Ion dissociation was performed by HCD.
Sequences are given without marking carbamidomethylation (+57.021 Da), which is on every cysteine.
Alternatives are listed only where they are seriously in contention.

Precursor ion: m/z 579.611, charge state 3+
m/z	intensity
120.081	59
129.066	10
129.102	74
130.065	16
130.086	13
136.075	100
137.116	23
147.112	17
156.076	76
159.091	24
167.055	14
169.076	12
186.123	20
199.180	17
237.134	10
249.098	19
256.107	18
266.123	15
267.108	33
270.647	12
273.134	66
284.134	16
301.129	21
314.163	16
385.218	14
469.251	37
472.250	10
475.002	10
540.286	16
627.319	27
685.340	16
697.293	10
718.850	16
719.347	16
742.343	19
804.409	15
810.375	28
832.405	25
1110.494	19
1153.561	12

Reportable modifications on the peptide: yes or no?
No, nothing to report.

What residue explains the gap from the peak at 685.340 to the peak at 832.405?
The difference is 147.065, which corresponds to phenylalanine (F), residue mass 147.068.

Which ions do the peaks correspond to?
y1 = 156.076, y2 = 284.134, y4 = 469.251, y5 = 540.286, y5^2 = 270.647, y6 = 627.319, y6^2 = 314.163, y7 = 742.343, y12^2 = 718.850, b2 = 301.129, b5 = 685.340, b6 = 832.405, b8 = 1110.494, y2-18 = 266.123, y2-17 = 267.108, a2 = 273.134, a6 = 804.409, internal AG = 129.066, internal GK = 186.123, internal IRD = 385.218, immonium F = 120.081, immonium Y = 136.075, immonium W = 159.091, y12^2+i = 719.347

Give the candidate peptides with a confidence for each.
NWIRDFYDSAGKQH - 99%

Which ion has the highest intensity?
What appears at m/z 136.075 is immonium Y, namely the immonium ion of tyrosine.

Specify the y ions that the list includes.
y1, y2, y4, y5, y6, y7 and y12.

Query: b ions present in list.
b2, b5, b6 and b8.

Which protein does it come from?
Lysosomal Pro-X carboxypeptidase (PRCP, P42785), residues 483 to 496.